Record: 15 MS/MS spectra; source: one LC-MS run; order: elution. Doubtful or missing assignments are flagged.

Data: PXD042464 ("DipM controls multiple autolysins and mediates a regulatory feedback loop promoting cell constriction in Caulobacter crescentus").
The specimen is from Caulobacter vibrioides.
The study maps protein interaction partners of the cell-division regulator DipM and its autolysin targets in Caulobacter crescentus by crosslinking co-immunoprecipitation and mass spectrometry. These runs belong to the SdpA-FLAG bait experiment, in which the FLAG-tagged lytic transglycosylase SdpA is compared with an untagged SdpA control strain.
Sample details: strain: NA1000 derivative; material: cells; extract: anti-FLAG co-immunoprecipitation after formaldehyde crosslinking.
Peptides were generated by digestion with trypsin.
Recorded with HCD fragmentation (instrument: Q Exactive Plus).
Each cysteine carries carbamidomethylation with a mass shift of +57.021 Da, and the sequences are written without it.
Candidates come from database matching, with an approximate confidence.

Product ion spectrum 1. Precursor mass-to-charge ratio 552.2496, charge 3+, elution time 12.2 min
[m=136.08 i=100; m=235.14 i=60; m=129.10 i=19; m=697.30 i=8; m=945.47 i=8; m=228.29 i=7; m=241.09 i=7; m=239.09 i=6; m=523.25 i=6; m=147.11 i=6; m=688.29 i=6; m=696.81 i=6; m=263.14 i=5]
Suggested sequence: YVEGTCPHCKFEK [0.90]
Fragment annotation: 147.11 (y1) | 945.47 (y7) | 696.81 (y11(2+)) | 263.14 (b2) | 129.10 (y1-H2O) | 688.29 (y11-NH3(2+)) | 235.14 (a2) | 523.25 (internal PHCK) | 136.08 (imm. Y)

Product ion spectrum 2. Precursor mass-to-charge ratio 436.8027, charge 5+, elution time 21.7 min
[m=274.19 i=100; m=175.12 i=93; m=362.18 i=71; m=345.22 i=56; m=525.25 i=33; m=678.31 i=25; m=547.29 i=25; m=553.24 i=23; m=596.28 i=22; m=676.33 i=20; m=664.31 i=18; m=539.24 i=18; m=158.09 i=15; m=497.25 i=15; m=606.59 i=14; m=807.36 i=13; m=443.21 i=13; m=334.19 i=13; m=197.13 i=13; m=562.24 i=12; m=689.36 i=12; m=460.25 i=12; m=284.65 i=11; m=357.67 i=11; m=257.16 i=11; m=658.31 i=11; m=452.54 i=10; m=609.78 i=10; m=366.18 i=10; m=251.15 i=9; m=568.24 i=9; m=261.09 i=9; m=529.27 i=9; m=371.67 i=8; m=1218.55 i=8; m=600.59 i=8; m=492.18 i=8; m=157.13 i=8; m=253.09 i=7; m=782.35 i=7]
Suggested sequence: EIHYAEGAHDLHMESDAVR [0.90]
Fragment annotation: 175.12 (y1) | 274.19 (y2) | 345.22 (y3) | 460.25 (y4) | 547.29 (y5) | 676.33 (y6) | 807.36 (y7) | 562.24 (b10(2+)) | 158.09 (y1-NH3) | 257.16 (y2-NH3) | 529.27 (y5-H2O) | 658.31 (y6-H2O) | 362.18 (b3-H2O) | 525.25 (b4-H2O) | 596.28 (b5-H2O) | 782.35 (b7-H2O) | 553.24 (b10-H2O(2+)) | 1218.55 (b11-H2O) | 609.78 (b11-H2O(2+)) | 678.31 (b12-H2O(2+)) | 251.15 (internal IH) | 253.09 (internal HD) | 261.09 (internal ME) | 366.18 (internal HDL)

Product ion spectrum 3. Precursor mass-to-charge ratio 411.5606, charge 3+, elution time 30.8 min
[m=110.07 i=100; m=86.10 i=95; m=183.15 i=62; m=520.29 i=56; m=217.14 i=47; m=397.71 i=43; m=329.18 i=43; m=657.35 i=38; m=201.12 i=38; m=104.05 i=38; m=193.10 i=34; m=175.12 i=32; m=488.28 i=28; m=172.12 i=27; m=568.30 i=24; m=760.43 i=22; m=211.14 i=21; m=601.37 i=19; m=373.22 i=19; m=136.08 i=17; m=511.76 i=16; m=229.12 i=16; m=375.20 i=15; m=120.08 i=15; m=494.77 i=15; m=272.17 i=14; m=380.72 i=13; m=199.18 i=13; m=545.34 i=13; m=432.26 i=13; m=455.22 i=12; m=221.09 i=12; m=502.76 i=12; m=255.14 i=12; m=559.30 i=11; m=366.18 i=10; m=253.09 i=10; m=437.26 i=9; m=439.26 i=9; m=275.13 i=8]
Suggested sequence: MIDLSQIKER [0.99]
Fragment annotation: 175.12 (y1) | 432.26 (y3) | 545.34 (y4) | 760.43 (y6) | 380.72 (y6(2+)) | 437.26 (y7(2+)) | 494.77 (y8(2+)) | 217.14 (a2) | 86.10 (imm. L/I) | 104.05 (imm. M)

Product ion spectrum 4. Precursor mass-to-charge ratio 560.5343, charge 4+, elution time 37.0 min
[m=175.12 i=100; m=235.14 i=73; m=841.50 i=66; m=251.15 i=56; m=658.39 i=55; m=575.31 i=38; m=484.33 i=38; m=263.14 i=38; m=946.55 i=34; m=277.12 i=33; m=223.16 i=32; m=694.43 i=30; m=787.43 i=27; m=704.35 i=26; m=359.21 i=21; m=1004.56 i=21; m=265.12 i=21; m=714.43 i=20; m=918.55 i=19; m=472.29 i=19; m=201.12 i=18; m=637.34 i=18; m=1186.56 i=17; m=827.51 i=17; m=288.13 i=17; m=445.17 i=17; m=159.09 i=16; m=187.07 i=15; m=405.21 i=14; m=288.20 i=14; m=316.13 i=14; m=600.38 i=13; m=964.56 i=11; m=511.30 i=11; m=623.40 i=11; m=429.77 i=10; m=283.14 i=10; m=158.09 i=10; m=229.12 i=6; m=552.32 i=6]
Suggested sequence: HLPPKAYAEQWDVEGLTER [0.90]
Fragment annotation: 175.12 (y1) | 405.21 (y3) | 575.31 (y5) | 704.35 (y6) | 251.15 (b2) | 158.09 (y1-NH3) | 223.16 (a2) | 159.09 (imm. W)

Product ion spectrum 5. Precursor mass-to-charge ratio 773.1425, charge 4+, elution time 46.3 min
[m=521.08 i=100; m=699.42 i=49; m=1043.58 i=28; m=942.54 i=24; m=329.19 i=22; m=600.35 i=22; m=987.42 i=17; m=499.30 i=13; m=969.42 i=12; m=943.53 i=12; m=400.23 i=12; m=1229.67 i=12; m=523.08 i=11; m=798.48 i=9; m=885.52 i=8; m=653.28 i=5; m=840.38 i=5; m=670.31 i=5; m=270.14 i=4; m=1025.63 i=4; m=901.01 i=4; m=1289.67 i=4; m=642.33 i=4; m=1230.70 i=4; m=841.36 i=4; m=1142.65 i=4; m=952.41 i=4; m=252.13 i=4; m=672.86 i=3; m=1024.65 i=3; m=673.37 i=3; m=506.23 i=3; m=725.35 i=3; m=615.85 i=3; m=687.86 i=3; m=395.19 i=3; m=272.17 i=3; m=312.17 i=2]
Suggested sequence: QPVSEETSEPATTSTTTLSVTGSVVTVAGPR [0.90]
Fragment annotation: 272.17 (y2) | 329.19 (y3) | 400.23 (y4) | 499.30 (y5) | 600.35 (y6) | 699.42 (y7) | 798.48 (y8) | 885.52 (y9) | 942.54 (y10) | 1043.58 (y11) | 1142.65 (y12) | 1229.67 (y13) | 670.31 (b6) | 987.42 (b9) | 312.17 (y3-NH3) | 395.19 (b4-NH3) | 653.28 (b6-NH3) | 840.38 (b8-H2O) | 841.36 (b8-NH3) | 969.42 (b9-H2O) | 252.13 (internal PAT-H2O) | 270.14 (internal PAT)

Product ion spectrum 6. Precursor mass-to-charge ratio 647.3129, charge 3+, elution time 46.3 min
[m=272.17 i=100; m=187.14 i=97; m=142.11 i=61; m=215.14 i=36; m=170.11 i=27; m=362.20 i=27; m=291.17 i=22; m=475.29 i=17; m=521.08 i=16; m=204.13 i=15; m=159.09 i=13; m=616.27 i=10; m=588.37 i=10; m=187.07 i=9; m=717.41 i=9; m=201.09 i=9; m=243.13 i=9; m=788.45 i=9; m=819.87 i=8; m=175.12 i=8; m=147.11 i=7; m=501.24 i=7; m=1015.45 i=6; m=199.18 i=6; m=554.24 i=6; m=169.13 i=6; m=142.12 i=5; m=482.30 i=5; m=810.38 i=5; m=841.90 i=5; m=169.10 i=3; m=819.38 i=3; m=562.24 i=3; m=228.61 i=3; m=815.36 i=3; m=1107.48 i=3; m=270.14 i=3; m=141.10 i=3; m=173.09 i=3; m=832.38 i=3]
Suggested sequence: ADAPATLVWAEAQDGGDPR [0.90]
Fragment annotation: 175.12 (y1) | 272.17 (y2) | 501.24 (y5) | 616.27 (y6) | 815.36 (y8) | 1015.45 (y10) | 187.07 (b2) | 270.14 (internal PAT) | 482.30 (internal PATLV) | 159.09 (imm. W)

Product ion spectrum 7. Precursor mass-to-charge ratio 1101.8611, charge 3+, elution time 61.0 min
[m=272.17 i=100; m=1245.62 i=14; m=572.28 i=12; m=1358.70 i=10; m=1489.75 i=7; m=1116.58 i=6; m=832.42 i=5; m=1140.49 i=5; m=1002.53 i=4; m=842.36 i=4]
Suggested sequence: AMGHPITSDETMGSAQSIMIENGLFLGGADPR [0.90]
Fragment annotation: 272.17 (y2) | 572.28 (y6) | 832.42 (y8) | 1002.53 (y10) | 1116.58 (y11) | 1245.62 (y12) | 1358.70 (y13) | 1489.75 (y14) | 1140.49 (b11) | 842.36 (b17-H2O(2+))

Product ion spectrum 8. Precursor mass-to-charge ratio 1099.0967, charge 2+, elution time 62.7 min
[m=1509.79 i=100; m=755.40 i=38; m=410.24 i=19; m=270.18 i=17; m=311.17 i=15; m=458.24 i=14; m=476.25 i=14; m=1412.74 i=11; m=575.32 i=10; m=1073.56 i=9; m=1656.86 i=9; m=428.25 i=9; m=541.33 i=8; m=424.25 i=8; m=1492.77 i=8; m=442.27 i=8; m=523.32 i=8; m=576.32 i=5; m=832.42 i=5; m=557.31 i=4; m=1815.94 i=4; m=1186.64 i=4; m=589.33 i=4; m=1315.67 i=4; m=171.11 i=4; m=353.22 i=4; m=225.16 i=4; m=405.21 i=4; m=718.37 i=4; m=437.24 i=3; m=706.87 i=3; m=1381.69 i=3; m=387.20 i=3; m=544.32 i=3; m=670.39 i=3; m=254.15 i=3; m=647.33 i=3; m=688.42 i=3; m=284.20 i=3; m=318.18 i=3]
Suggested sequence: VAVISAFPPEIGALNAATAEQK [0.99]
Fragment annotation: 647.33 (y6) | 718.37 (y7) | 832.42 (y8) | 1073.56 (y11) | 1186.64 (y12) | 1315.67 (y13) | 1412.74 (y14) | 706.87 (y14(2+)) | 1509.79 (y15) | 755.40 (y15(2+)) | 1656.86 (y16) | 171.11 (b2) | 270.18 (b3) | 541.33 (b6) | 1492.77 (y15-NH3) | 523.32 (b6-H2O) | 670.39 (b7-H2O) | 284.20 (internal AVI)

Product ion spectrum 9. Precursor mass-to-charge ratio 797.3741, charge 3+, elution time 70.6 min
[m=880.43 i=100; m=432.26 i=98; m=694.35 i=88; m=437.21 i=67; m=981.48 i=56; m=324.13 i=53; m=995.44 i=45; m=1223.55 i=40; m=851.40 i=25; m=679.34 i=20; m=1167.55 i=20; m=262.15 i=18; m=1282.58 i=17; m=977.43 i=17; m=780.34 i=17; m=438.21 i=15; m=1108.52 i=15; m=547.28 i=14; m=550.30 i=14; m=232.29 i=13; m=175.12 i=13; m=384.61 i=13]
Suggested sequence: DAHLIDDASGIDWTWFDGISR [0.99]
Fragment annotation: 175.12 (y1) | 262.15 (y2) | 432.26 (y4) | 547.28 (y5) | 694.35 (y6) | 880.43 (y7) | 981.48 (y8) | 1167.55 (y9) | 1282.58 (y10) | 324.13 (b3) | 437.21 (b4) | 550.30 (b5) | 780.34 (b7) | 851.40 (b8) | 995.44 (b10) | 1108.52 (b11) | 1223.55 (b12) | 977.43 (b10-H2O)

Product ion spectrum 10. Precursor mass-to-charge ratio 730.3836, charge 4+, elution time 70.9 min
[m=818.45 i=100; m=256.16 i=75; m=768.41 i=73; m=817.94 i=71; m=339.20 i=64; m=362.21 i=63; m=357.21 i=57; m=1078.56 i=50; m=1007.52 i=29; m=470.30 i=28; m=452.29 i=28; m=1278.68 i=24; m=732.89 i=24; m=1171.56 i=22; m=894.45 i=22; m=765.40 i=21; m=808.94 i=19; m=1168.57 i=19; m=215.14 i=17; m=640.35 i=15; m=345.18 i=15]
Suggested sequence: AAITLIDDDENIVASVSLALESHGHTVK [0.90]
Fragment annotation: 765.40 (y7) | 894.45 (y8) | 1007.52 (y9) | 1078.56 (y10) | 1278.68 (y12) | 732.89 (y14(2+)) | 768.41 (y15(2+)) | 817.94 (y16(2+)) | 1168.57 (y22(2+)) | 256.16 (b3) | 357.21 (b4) | 470.30 (b5) | 1171.56 (b11) | 808.94 (y16-H2O(2+)) | 339.20 (b4-H2O) | 452.29 (b5-H2O) | 215.14 (internal IT) | 345.18 (internal ASVS) | 818.45 (y16(2+) iso1)

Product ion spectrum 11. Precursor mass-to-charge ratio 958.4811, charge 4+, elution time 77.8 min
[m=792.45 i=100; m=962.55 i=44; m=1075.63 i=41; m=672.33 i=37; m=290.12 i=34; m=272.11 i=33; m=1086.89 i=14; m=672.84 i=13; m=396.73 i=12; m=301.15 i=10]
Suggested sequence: AMSVNAPIMFFASDRELAEDAFAGDVIGIPNHGVLR [0.60]
Fragment annotation: 792.45 (y7) | 396.73 (y7(2+)) | 962.55 (y9) | 1075.63 (y10) | 290.12 (b3) | 272.11 (b3-H2O) | 301.15 (internal SVN)

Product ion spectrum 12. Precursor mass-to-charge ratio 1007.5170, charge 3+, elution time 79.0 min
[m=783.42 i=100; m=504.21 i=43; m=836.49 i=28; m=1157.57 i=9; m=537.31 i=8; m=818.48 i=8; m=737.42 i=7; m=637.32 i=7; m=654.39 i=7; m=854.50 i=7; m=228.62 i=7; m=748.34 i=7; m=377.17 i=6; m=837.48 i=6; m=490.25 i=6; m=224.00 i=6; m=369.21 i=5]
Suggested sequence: SPIASVVTVPAGYDMIYVSGMVPPVIDDK [0.90]
Fragment annotation: 377.17 (y3) | 490.25 (y4) | 783.42 (y7) | 1157.57 (y11) | 369.21 (b4) | 654.39 (b7) | 854.50 (b9) | 537.31 (b6-H2O) | 737.42 (b8-H2O) | 836.49 (b9-H2O) | 504.21 (internal PAGYD) | 637.32 (internal PPVIDD)

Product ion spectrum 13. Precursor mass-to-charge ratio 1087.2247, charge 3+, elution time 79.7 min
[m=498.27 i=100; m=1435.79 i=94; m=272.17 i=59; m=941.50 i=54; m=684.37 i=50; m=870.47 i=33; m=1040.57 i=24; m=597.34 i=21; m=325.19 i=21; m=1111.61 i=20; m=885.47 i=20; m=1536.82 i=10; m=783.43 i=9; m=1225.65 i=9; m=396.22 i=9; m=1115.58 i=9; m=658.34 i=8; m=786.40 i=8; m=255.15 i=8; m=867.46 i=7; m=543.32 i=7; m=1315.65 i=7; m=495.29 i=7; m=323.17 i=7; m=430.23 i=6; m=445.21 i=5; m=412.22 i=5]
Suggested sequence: ASASLLDQVMVEAYGSTTPLNAVASVSVPEPR [0.99]
Fragment annotation: 272.17 (y2) | 498.27 (y4) | 597.34 (y5) | 684.37 (y6) | 783.43 (y7) | 870.47 (y8) | 941.50 (y9) | 1040.57 (y10) | 1111.61 (y11) | 1225.65 (y12) | 1435.79 (y14) | 1536.82 (y15) | 430.23 (b5) | 543.32 (b6) | 658.34 (b7) | 786.40 (b8) | 885.47 (b9) | 1115.58 (b11) | 1315.65 (b13) | 255.15 (y2-NH3) | 412.22 (b5-H2O) | 867.46 (b9-H2O) | 325.19 (internal PLN) | 396.22 (internal PLNA) | 495.29 (internal PLNAV)

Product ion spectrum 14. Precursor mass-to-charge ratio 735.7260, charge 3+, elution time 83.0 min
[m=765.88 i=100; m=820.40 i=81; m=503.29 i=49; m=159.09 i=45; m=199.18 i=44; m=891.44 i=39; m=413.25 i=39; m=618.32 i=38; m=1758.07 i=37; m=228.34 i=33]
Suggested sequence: LIWYVPPFVAQAAMDTGVAR [0.90]
Fragment annotation: 503.29 (y5) | 618.32 (y6) | 820.40 (y8) | 891.44 (y9) | 765.88 (y15(2+)) | 413.25 (b3) | 199.18 (a2) | 159.09 (imm. W)

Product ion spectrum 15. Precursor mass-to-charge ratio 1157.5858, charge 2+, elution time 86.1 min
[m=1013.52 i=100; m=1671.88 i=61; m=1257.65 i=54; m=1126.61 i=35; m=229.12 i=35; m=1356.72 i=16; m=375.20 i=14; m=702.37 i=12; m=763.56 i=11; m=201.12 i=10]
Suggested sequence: DIIGDEPFAVMLPDVIVDAER [0.90]
Fragment annotation: 375.20 (y3) | 702.37 (y6) | 1013.52 (y9) | 1126.61 (y10) | 1257.65 (y11) | 1356.72 (y12) | 1671.88 (y15) | 229.12 (b2) | 201.12 (a2)